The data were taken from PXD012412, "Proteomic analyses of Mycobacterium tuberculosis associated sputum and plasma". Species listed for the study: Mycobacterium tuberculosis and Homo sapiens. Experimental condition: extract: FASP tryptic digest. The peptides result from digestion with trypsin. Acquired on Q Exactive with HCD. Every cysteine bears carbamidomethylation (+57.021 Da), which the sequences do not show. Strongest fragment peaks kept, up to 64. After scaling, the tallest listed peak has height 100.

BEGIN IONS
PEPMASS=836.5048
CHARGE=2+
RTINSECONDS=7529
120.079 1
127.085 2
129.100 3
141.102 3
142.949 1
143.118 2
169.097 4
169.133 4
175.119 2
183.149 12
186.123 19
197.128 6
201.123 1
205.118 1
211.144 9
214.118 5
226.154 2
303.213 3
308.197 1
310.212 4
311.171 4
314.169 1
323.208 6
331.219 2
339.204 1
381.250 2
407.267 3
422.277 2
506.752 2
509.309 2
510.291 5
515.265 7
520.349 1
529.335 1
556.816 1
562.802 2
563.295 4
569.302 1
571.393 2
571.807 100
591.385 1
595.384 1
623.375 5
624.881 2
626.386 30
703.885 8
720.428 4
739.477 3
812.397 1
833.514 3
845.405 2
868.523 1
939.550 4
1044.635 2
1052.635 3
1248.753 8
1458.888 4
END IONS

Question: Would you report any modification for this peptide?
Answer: No modification to report.

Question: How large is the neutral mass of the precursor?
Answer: In daltons, 1670.995, from (m/z − 1.00728) × 2.

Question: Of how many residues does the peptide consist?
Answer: Residue count: 16.

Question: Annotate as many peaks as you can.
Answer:
626.39,y6
186.12,a2
1248.75,y12
323.21,internal PPK
214.12,b2
510.29,internal PVIAE
623.38,internal PVIAEL
310.21,internal VPL
311.17,b3
939.55,y9
1458.89,y14
407.27,internal VPLP
1052.64,y10
739.48,y7
624.88,y12(2+)
381.25,internal PVIA
422.28,internal PPKV
509.31,internal PPKVS
205.12,y2
520.35,internal PLPVI
529.34,y5
308.20,internal PLP
314.17,internal IAE
591.39,internal PLPVIA

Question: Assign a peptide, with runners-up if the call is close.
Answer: NVPLPVIAELPPKVSV
How sure: 99%
Not ruled out: nothing close

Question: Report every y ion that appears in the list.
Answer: y2, y5, y6, y7, y9, y10, y12 and y14.

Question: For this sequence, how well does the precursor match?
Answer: Using the theoretical m/z of 836.5058, one obtains an error of -1.2 ppm.

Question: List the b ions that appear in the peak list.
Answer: b2 and b3.